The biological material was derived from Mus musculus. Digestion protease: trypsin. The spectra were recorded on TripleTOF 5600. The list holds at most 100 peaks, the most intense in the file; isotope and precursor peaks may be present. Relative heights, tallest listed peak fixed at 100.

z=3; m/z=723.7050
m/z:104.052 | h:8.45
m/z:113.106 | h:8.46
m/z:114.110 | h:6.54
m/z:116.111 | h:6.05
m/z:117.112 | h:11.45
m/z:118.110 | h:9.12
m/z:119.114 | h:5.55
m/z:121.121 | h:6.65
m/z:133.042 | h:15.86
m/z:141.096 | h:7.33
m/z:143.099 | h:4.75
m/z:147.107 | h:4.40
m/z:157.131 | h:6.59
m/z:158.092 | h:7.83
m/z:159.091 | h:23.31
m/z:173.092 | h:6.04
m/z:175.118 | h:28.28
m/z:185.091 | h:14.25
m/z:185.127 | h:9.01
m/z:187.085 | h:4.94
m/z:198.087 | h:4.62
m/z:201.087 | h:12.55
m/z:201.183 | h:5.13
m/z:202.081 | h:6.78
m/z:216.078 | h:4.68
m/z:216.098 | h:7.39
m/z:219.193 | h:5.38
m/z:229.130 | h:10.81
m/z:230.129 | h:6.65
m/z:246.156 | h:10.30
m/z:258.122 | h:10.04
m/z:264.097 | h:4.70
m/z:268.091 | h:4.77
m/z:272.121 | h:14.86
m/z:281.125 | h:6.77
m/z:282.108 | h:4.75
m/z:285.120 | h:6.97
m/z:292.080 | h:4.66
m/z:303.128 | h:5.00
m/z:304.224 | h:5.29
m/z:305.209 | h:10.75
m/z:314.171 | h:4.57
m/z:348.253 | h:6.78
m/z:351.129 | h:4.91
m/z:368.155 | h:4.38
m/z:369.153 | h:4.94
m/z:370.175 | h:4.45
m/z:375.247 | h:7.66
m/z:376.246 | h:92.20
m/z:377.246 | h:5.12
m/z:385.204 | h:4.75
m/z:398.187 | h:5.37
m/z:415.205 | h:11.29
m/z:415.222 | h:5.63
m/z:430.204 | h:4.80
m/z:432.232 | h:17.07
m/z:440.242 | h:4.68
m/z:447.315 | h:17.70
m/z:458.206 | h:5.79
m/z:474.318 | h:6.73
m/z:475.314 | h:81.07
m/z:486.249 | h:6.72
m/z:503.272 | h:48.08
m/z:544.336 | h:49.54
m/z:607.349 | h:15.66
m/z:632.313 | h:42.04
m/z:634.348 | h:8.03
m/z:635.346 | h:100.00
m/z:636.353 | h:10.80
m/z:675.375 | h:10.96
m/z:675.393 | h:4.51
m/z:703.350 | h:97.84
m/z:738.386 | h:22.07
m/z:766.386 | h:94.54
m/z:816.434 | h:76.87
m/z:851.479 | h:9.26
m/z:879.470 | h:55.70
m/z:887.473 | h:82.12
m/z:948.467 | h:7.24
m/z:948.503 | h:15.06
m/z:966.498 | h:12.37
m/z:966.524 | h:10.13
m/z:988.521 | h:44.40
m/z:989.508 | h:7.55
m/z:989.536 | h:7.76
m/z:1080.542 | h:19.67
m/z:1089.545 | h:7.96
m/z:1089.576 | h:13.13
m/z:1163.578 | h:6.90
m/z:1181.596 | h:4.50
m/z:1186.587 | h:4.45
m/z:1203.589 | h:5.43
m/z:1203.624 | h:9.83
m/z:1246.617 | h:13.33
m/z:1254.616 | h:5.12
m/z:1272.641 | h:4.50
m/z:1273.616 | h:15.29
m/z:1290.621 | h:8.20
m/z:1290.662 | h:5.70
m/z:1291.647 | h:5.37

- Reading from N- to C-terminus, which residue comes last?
  Arginine, R.

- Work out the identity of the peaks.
  175.118: y1; 246.156: y2; 432.232: y3; 503.272: y4; 632.313: y5; 703.350: y6; 816.434: y7; 887.473: y8; 988.521: y9; 1089.576: y10; 1203.624: y11; 1290.662: y12; 376.246: b1; 475.314: b2; 635.346: b3; 766.386: b4; 879.470: b5; 966.498: b6; 1080.542: b7; 1181.596: b8; 158.092: y1-NH3; 229.130: y2-NH3; 415.205: y3-NH3; 486.249: y4-NH3; 1186.587: y11-NH3; 1272.641: y12-H2O; 1273.616: y12-NH3; 948.503: b6-H2O; 1163.578: b8-H2O; 348.253: a1; 447.315: a2; 607.349: a3; 851.479: a5; 157.131: AI-CO internal; 173.092: TA internal; 185.127: AI internal; 198.087: NT-H2O internal; 201.087: AE internal; 202.081: SN internal; 216.098: NT internal; 230.129: AW-CO internal; 258.122: AW internal; 272.121: AEA internal; 285.120: SNT-H2O internal; 292.080: C(cam)M internal; 303.128: SNT internal; 314.171: IAE internal; 385.204: AIAE internal; 458.206: AEAW internal; 104.052: imm(M); 133.042: imm(C(cam)); 159.091: imm(W); 305.209: cleaved tag; 113.106: reporter ion; 114.110: reporter ion; 116.111: reporter ion; 117.112: reporter ion; 118.110: reporter ion; 119.114: reporter ion; 121.121: reporter ion; 377.246: b1 isotope; 636.353: b3 isotope

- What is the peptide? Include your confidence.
  (itraq8)-AVC(cam)MLSNTTAIAEAWAR, high, 99%

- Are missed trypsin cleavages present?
  Missed cleavages: none.

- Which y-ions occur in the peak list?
  y1, y2, y3, y4, y5, y6, y7, y8, y9, y10, y11 and y12.